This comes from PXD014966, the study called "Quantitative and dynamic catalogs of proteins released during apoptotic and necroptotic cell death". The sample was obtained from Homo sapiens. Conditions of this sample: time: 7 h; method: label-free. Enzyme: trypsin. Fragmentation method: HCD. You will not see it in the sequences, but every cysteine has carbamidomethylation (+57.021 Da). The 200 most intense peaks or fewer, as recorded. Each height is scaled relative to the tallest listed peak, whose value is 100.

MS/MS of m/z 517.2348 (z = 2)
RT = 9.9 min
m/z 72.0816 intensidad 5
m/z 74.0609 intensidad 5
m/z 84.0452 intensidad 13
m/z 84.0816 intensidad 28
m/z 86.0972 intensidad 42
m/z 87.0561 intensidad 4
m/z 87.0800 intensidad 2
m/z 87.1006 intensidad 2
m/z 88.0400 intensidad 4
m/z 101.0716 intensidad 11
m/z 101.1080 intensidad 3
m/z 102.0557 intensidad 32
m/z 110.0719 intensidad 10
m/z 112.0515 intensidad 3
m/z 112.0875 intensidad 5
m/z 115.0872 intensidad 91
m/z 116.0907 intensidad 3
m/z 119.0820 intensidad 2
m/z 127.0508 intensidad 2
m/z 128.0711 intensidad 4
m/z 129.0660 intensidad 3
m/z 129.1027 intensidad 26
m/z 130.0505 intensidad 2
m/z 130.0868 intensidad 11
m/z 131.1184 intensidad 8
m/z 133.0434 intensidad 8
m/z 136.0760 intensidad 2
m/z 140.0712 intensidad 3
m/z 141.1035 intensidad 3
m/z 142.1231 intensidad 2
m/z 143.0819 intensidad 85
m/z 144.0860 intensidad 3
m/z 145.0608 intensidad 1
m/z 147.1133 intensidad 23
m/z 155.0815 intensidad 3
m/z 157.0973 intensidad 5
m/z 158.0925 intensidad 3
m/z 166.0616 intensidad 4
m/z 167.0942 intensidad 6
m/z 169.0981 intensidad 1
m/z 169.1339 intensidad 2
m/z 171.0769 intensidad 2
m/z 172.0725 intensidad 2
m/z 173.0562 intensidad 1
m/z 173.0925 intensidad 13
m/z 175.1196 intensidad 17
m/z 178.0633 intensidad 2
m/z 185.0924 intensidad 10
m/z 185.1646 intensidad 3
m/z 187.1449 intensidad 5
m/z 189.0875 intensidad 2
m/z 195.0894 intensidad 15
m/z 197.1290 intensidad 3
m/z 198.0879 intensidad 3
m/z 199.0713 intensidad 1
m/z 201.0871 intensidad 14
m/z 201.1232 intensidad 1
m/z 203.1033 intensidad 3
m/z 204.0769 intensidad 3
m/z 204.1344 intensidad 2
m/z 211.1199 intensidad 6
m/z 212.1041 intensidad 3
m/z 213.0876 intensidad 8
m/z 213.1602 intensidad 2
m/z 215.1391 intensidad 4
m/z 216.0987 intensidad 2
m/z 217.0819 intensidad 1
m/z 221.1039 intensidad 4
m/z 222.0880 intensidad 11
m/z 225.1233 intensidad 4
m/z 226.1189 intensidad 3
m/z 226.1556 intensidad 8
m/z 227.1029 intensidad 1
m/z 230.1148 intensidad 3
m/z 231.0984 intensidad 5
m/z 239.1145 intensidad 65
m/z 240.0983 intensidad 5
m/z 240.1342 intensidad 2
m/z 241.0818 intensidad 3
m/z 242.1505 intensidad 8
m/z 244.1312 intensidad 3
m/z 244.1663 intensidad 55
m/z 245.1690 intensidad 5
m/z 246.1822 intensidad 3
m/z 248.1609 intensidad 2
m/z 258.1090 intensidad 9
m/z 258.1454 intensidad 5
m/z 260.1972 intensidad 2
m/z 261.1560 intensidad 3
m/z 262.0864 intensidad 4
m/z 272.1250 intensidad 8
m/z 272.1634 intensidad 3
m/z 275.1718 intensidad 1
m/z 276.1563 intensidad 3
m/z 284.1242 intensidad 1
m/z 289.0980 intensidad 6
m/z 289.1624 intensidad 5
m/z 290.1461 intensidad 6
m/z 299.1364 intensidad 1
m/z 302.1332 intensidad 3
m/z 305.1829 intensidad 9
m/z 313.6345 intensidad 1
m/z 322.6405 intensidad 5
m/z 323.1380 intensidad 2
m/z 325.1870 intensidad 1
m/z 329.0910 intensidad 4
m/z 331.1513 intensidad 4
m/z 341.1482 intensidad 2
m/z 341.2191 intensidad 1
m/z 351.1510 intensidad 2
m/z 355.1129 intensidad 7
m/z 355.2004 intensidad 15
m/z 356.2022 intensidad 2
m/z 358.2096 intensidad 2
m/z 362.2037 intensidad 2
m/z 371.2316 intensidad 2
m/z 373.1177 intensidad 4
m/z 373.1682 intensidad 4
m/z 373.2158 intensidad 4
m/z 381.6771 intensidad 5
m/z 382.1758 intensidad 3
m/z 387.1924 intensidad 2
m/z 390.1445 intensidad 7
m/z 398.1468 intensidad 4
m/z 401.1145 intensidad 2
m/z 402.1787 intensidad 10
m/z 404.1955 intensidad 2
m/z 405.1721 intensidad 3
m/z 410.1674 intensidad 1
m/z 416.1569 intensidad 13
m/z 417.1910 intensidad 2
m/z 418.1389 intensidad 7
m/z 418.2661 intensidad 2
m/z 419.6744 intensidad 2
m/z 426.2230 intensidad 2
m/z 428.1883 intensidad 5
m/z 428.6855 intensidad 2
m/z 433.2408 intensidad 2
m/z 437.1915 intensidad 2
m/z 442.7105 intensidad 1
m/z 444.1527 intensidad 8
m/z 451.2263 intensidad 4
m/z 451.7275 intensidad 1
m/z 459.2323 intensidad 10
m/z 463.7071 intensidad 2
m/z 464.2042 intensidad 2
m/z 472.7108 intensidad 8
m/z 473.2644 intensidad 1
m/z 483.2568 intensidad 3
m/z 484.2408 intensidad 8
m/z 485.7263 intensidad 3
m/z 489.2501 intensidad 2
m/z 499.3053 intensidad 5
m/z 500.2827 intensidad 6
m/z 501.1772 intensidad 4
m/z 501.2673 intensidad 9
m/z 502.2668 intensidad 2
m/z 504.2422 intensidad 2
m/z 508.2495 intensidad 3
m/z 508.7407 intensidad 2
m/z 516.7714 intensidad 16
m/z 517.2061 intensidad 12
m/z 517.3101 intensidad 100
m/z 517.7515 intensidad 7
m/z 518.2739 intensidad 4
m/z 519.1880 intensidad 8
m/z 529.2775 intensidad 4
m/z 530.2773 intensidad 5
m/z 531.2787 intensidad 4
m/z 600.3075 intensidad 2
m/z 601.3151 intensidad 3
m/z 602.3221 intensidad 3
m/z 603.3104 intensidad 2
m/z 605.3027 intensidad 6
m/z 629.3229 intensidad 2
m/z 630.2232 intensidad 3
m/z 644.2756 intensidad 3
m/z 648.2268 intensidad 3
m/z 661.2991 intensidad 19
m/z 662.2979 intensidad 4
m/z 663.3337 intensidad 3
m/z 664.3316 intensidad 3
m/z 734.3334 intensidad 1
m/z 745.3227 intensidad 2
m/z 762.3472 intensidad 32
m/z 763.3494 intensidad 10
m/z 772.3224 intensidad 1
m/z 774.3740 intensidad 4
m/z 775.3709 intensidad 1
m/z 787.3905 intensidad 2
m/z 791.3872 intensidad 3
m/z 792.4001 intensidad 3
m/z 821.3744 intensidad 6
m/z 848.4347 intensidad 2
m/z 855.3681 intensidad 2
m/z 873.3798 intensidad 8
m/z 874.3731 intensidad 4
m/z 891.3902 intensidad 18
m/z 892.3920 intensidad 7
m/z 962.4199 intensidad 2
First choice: AAETCQEPK
Reliability: confident
Modified residues: only the fixed ones | Chemical formula: C41H68N12O17S | Theoretical neutral mass: 1032.4546 Da | Precursor mass error: +0.4 ppm | Intensity explained: 44% | From protein: NADH dehydrogenase [ubiquinone] 1 alpha subcomplex assembly factor 4 (NDUFAF4, Q9P032) | Protein's organism: Homo sapiens | Precursor neutral mass: 1032.455 Da
Peak identities: 115.0872 is a2; 143.0819 is b2; 244.1663 is y2; 762.3472 is y6; 102.0557 is imm E; 84.0816 is imm K-17; 129.1027 is y1-18; 147.1133 is y1; 661.2991 is y5; 891.3902 is y7; 355.2004 is y3-18; 84.0452 is imm E-18; 130.0868 is y1-17; 101.0716 is imm Q; 763.3494 is y6 M+1; 501.2673 is y4; 472.7108 is y8-18(2+); 519.1880 is internal-ETCQ; 226.1556 is y2-18; 873.3798 is y7-18; 272.1250 is b3; 133.0434 is imm C(cam); 484.2408 is y4-17; 418.1389 is internal-CQE; 892.3920 is y7 M+1; 390.1445 is internal-TCQ; 245.1690 is y2 M+1; 74.0609 is imm T; 322.6405 is y5-17(2+); 381.6771 is y6(2+); 662.2979 is y5 M+1; 331.1513 is y5(2+); 144.0860 is b2 M+1; 116.0907 is a2 M+1; 483.2568 is y4-18; 244.1312 is a3; 644.2756 is y5-17; 382.1758 is y6(2+) M+1; 302.1332 is internal-AET; 101.1080 is imm K; 962.4199 is y8; 745.3227 is y6-17; 356.2022 is y3-18 M+1; 437.1915 is y7-18(2+); 502.2668 is y4 M+1; 284.1242 is internal-AET-18